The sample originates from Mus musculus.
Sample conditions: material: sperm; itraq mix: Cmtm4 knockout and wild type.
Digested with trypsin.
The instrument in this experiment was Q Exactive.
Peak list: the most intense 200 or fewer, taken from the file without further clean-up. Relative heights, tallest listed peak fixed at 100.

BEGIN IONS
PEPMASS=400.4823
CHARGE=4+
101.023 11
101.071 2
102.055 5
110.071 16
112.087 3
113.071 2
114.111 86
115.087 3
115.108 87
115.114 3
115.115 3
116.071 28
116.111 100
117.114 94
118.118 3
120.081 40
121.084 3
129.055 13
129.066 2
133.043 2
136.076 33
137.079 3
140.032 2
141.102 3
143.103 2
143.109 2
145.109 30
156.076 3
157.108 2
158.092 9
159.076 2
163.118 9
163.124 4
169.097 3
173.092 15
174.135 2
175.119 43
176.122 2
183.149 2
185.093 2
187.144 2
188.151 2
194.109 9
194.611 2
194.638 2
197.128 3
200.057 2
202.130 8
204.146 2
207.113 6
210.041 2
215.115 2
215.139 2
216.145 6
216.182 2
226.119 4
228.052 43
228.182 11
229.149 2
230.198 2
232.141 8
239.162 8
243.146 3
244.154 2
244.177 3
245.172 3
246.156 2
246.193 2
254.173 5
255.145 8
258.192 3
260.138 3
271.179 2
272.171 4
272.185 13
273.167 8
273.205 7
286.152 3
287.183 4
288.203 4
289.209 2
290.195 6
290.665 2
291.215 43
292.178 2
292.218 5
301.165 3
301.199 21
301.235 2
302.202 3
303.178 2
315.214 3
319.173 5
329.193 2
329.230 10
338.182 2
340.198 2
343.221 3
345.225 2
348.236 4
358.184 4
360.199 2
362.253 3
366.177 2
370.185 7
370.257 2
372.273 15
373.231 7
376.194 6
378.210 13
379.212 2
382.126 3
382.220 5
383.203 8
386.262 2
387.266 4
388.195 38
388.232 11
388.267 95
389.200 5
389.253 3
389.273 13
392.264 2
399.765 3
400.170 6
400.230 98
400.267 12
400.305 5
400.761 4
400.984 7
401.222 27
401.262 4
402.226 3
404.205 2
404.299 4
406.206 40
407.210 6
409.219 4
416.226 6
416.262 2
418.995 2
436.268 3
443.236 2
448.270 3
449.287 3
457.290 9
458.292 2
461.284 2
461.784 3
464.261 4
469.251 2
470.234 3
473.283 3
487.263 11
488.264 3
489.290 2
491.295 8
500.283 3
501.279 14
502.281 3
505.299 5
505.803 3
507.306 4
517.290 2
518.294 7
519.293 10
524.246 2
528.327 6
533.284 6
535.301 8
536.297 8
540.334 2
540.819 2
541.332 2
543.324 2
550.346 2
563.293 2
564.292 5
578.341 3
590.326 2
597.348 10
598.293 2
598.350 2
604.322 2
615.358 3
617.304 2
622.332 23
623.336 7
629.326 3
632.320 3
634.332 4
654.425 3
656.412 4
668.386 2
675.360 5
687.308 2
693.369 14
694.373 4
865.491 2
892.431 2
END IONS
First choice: [iTRAQ4plex]-SSSIASFK[iTRAQ4plex]DPK[iTRAQ4plex]
Est. probability: 0.99
Next best: none
Chemical formula: C63[13C]9H119N16[15N]3O21 | Calculated monoisotopic mass: 1597.9041 Da | Share of listed intensity explained: 48% | Backbone bonds with an ion: 8 of 10 | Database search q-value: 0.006
Peak identities:
* 114.11 = reporter
* 115.11 = reporter
* 115.11 = reporter
* 115.12 = reporter
* 116.11 = reporter
* 117.11 = reporter
* 118.12 = reporter isotope
* 120.08 = Imm-F
* 121.08 = Imm-F isotope
* 145.11 = intact tag
* 194.64 = y2^2
* 204.15 = a1
* 232.14 = b1
* 243.15 = y3-H2O^2
* 273.21 = y1-H2O
* 291.22 = y1
* 292.22 = y1 isotope
* 301.17 = b2-H2O
* 319.17 = b2
* 370.26 = y2-H2O
* 378.21 = a3
* 379.21 = a3 isotope
* 388.20 = b3-H2O
* 388.27 = y2
* 389.20 = b3-H2O isotope
* 389.27 = y2 isotope
* 406.21 = b3
* 407.21 = b3 isotope
* 461.78 = y5^2
* 491.30 = a4
* 501.28 = b4-H2O
* 502.28 = b4-H2O isotope
* 505.30 = y6^2
* 505.80 = y6^2 isotope
* 507.31 = internal-SFK[iTRAQ4plex]
* 519.29 = b4
* 535.30 = internal-FK[iTRAQ4plex]D
* 540.82 = y7^2
* 578.34 = internal-ASFK[iTRAQ4plex]
* 590.33 = b5
* 622.33 = internal-SFK[iTRAQ4plex]D
* 623.34 = internal-SFK[iTRAQ4plex]D isotope